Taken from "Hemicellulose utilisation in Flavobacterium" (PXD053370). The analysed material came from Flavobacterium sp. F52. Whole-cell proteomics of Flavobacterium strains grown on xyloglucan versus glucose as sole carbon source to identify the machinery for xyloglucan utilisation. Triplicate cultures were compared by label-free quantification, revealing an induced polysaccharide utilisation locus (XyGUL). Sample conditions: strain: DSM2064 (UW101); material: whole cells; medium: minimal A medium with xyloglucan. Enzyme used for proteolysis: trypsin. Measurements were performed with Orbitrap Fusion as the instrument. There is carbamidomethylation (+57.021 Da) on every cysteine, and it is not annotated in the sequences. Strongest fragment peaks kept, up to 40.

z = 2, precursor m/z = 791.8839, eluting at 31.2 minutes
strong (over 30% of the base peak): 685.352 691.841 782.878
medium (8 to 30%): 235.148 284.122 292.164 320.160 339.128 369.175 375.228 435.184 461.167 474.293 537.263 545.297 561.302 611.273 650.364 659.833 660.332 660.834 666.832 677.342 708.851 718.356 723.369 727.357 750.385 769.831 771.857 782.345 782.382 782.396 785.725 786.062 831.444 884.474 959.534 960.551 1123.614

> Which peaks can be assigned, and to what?
m/z 375.228: y3 +LDK
m/z 474.293: y4 +V
m/z 718.356: y6 +DE
m/z 831.444: y7 +I
m/z 959.534: y8 +K
m/z 691.841: y11²⁺ +MEY
m/z 727.357: y12²⁺ +A
m/z 461.167: b4
m/z 782.878: p-H2O²⁺

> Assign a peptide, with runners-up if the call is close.
* EAMEYKIDEVLDK [99%]

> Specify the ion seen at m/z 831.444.
The signal at m/z 831.444 corresponds to y7, namely the last 7 residues (IDEVLDK), charge 1+.

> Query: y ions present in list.
y3, y4, y6, y7, y8, y11 and y12.